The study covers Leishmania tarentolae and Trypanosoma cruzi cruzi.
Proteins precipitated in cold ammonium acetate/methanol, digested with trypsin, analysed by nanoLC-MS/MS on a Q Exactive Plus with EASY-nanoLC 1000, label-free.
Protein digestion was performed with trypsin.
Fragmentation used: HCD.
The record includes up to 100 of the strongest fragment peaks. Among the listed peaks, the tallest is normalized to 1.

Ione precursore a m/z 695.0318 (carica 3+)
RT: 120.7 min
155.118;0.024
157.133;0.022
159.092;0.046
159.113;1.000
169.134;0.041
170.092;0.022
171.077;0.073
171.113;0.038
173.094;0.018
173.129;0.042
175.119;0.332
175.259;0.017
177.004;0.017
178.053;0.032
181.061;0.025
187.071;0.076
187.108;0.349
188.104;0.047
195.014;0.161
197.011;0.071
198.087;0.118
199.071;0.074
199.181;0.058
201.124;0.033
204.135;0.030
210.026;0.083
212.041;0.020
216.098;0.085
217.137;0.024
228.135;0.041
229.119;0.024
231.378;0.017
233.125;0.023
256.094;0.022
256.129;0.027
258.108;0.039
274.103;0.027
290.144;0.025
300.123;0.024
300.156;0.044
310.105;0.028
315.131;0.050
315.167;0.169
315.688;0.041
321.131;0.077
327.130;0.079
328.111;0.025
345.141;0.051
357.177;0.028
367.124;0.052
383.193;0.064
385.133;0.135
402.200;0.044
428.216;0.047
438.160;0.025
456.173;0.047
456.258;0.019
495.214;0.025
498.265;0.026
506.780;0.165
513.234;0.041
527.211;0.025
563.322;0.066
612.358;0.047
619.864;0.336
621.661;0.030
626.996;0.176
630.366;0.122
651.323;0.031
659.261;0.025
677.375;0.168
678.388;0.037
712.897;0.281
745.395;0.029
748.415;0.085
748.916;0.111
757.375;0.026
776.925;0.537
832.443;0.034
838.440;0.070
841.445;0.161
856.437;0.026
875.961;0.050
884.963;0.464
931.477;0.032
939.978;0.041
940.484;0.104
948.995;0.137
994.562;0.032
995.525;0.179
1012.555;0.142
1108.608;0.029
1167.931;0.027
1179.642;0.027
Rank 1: SVQSEGAADILPAVDALRDR
Certainty: 0.99
Formula: C87H147N27O32 | Monoisotopic mass: 2082.0705 Da | Mass error: +1.5 ppm | Share of listed intensity explained: 75% | Bond coverage: 14 of 19 | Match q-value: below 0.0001 | Source protein: Uncharacterized protein (LtaPh_2205300, A0A640KGD8) | Species: Leishmania tarentolae | Observed mass: 2082.074 Da | Order not shown by the fragments: S1-V2, P12-V14, A16-R18
Identified fragments: 159.113 [a2], 171.113 [int(AV)], 175.119 [y1], 187.071 [int(EG)], 187.108 [b2], 188.104 [int(QS-CO)], 198.087 [int(QS-H2O)], 201.124 [int(DI-CO)], 216.098 [int(QS)], 228.135 [int(VQ)], 229.119 [int(DI)], 256.094 [int(SEG-H2O)], 258.108 [int(EGA)], 274.103 [int(SEG)], 290.144 [y2], 300.156 [int(ADI)], 315.131 [int(GAAD)], 315.167 [b3], 315.688 [y5++], 327.130 [int(QSE-H2O)], 345.141 [int(QSE)], 357.177 [int(AVDA)], 383.193 [int(PAVD)], 402.200 [b4], 456.258 [int(DALR)], 498.265 [y9-NH3++], 506.780 [y9++], 513.234 [b5-H2O], 563.322 [y10++], 612.358 [y5-H2O], 619.864 [y11++], 630.366 [y5], 677.375 [y12++], 712.897 [y13++], 745.395 [y6], 748.415 [y14++], 748.916 [y14++ M+1], 776.925 [y15++], 832.443 [y16-H2O++], 841.445 [y16++], 875.961 [y17-H2O++], 884.963 [y17++], 940.484 [y18-NH3++], 948.995 [y18++], 995.525 [y9-NH3], 1012.555 [y9], 1108.608 [y10-NH3]